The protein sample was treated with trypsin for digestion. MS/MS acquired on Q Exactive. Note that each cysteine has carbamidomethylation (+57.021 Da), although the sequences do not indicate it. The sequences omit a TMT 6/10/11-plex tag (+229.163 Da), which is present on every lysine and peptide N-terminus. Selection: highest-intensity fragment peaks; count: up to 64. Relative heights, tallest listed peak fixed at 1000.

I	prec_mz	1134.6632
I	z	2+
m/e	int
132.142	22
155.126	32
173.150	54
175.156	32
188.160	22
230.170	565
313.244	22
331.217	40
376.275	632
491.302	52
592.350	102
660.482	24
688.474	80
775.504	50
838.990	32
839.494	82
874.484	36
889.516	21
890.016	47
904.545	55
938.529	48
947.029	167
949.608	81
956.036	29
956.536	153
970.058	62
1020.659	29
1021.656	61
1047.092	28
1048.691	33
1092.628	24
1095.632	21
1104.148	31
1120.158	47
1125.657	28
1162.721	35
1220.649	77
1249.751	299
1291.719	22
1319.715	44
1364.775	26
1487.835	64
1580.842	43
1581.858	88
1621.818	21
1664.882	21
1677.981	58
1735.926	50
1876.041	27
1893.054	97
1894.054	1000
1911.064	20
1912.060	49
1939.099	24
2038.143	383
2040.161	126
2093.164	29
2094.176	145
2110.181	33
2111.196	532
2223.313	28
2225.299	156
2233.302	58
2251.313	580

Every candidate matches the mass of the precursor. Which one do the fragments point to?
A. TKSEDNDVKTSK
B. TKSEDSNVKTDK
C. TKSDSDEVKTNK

Answer B: TKSEDSNVKTDK. b and y ions that find a matching peak: 10 for A, 18 for B and 10 for C.

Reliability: confident
Peak labels: 230.170 is tag ion, 331.217 is b1+, 376.275 is y1+, 491.302 is y2+, 592.350 is y3+, 660.482 is a2+, 688.474 is b2+, 775.504 is b3+, 838.990 is b9++, 889.516 is b10++, 904.545 is b4+, 947.029 is b11++, 949.608 is y4+, 1125.657 is prec-H2O++, 1162.721 is y6+, 1220.649 is b7+, 1249.751 is y7+, 1291.719 is a8+, 1319.715 is b8+, 1364.775 is y8+, 1580.842 is y10+, 1893.054 is b11+